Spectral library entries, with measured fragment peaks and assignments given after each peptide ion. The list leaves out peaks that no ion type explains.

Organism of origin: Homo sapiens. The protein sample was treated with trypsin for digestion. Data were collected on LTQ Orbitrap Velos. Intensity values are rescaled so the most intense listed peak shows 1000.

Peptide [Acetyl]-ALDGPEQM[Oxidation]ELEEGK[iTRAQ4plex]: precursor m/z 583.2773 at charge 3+
peak(102.0548, 90) <imm. E>;
peak(127.0867, 58) <internal GP-CO>;
peak(155.0815, 76) <internal GP>;
peak(199.1078, 75) <internal PE-CO>;
peak(201.1236, 85) <internal LD-CO>;
peak(227.1027, 162) <internal PE>;
peak(227.1391, 246) <b2>;
peak(229.1184, 427) <internal LD>;
peak(230.1365, 65) <y3-H2O²⁺>;
peak(243.1340, 67) <internal EL>;
peak(259.0753, 107) <internal M[Oxidation]E-H2O>;
peak(277.0857, 110) <internal M[Oxidation]E>;
peak(284.1244, 89) <internal GPE>;
peak(286.1398, 139) <internal LDG>;
peak(291.2158, 376) <y1>;
peak(342.1662, 138) <b3>;
peak(348.2368, 1000) <y2>;
peak(355.1617, 149) <internal PEQ>;
peak(459.2691, 265) <y3-H2O>;
peak(477.2793, 633) <y3>;
peak(553.2695, 71) <y8-H2O²⁺>;
peak(588.3116, 348) <y4-H2O>;
peak(606.3226, 728) <y4>;
peak(631.2379, 65) <internal PEQM[Oxidation]E>;
peak(675.3196, 52) <y10²⁺>;
peak(719.4069, 289) <y5>;
peak(830.4383, 72) <y6-H2O>;
peak(848.4468, 161) <y6>;
peak(931.4893, 76) <y7-CH4SO>
Probability: 99%

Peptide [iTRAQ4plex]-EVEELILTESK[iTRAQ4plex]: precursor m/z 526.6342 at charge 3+
peak(145.1077, 294) <whole tag>;
peak(197.1283, 79) <internal LT-H2O>;
peak(215.1392, 58) <internal LT>;
peak(246.1564, 50) <a1>;
peak(274.1523, 106) <b1>;
peak(291.2153, 751) <y1>;
peak(360.2368, 50) <y2-H2O>;
peak(373.2200, 113) <b2>;
peak(378.2473, 611) <y2>;
peak(489.2765, 142) <y3-H2O>;
peak(502.2645, 176) <b3>;
peak(507.2890, 262) <y3>;
peak(590.3282, 61) <y4-H2O>;
peak(608.3378, 449) <y4>;
peak(631.3064, 1000) <b4>;
peak(703.4099, 123) <y5-H2O>;
peak(716.3964, 81) <a5>;
peak(721.4232, 214) <y5>;
peak(744.3898, 887) <b5>;
peak(857.4731, 171) <b6>
Probability: 99%